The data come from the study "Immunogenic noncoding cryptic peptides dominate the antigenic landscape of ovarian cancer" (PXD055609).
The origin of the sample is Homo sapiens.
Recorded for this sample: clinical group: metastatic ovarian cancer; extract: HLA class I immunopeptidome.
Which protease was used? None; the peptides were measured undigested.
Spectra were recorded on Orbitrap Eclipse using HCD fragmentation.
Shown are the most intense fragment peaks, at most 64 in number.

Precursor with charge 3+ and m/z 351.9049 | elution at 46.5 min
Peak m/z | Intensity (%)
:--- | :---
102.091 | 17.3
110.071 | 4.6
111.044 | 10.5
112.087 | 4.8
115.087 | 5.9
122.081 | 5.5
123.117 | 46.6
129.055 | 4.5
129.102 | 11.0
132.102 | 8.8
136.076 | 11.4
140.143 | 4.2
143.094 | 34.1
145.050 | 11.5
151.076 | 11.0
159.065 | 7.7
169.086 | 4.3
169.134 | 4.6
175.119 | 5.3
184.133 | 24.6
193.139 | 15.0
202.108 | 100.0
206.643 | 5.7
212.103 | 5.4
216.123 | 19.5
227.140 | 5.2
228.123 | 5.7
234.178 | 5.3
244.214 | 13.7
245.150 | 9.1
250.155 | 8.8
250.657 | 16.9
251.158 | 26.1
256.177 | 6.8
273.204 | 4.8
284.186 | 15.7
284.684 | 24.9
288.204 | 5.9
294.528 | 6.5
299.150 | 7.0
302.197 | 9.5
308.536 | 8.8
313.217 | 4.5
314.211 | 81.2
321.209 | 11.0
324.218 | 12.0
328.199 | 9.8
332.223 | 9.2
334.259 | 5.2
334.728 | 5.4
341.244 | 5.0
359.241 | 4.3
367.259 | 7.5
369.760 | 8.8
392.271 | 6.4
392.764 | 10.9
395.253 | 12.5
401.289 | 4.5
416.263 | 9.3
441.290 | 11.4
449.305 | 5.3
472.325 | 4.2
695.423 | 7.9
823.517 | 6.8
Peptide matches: {"RVRLGALRL": "90%"}
Mods: none; Elemental formula: C46H88N18O10; Matched intensity: 7%; Cleavages seen: 7 of 8; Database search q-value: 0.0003; Organism: Homo sapiens; Order not shown by the fragments: L4-G5
Marked peaks:
112.09 immonium R-NH3
132.10 y1
206.64 b3^2
256.18 b2
288.20 y2
395.25 b3-NH3
401.29 y3
449.31 y8^2
472.33 y4